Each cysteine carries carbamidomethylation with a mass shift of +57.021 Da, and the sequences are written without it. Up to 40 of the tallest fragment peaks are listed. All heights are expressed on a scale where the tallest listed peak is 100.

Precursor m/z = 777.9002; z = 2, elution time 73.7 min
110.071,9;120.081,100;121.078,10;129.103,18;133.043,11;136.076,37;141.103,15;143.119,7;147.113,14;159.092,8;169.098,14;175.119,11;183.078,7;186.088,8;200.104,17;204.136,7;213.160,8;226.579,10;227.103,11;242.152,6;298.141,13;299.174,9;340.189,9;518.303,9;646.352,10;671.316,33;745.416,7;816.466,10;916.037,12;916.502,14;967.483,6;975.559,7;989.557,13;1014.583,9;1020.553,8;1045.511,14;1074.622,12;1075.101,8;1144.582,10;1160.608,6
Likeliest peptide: APELVEFYQSLMK (prob. 0.90)
PTMs: none
Matched intensity: 45%
Peaks accounted for: 120.081 is F immonium, 136.076 is Y immonium, 129.103 is y1-H2O, 141.103 is a2, 1045.511 is y8, 147.113 is y1, 169.098 is b2, 298.141 is b3, 1144.582 is y9, 340.189 is PEL internal

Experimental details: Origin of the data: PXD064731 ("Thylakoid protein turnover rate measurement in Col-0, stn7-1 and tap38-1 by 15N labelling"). Sampled organism(s): Arabidopsis thaliana. Sample conditions: strain: Col-0; genotype: wild type; treatment: 15N metabolic labelling. The digestion used trypsin. The measurements used Orbitrap Exploris 240 as the mass spectrometer and HCD for fragmentation.